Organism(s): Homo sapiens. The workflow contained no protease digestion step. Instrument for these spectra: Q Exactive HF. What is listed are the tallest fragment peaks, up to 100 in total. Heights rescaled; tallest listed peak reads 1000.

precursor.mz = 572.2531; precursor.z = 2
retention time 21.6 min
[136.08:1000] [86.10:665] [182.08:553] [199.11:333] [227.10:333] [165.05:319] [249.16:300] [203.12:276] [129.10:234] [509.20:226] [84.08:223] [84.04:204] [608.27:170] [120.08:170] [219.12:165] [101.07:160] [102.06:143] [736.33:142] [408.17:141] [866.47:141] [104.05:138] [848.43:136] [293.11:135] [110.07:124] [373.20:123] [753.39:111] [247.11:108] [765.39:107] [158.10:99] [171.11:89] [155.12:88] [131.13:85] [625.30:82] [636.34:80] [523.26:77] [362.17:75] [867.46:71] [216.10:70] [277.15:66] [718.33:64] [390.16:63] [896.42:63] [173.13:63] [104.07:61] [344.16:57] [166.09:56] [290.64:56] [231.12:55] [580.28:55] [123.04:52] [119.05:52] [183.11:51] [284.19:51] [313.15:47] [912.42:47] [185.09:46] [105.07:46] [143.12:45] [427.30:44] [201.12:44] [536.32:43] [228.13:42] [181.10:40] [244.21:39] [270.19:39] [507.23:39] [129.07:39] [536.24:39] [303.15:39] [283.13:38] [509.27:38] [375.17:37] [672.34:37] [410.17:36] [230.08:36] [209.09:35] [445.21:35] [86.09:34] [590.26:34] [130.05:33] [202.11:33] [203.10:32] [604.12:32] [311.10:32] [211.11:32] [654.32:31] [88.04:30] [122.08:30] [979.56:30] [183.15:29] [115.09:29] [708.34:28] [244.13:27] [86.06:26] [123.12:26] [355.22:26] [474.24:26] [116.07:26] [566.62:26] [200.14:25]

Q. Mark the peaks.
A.
y1 +Y 182.08
b2 +TP 199.11
b3 +Y 362.17
b4 +M(+15.99) 509.20
b5 +V 608.27
b6 +Q 736.33
y2-H2O 293.11
y3-H2O 390.16
b2-H2O 181.10
b3-H2O 344.16
b4-CH4SO 445.21
b5-H2O 590.26
b6-CH4SO 672.34
b6-H2O 718.33
a2 171.11
a5 580.28
int. M(+15.99)VQ 375.17
int. PYM(+15.99)V 507.23
imm. E-H2O 84.04
imm. Q 101.07
imm. E 102.06
imm. M 104.05
imm. Y 136.08

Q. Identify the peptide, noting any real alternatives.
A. TPYM(+15.99)VQPEY - 0.99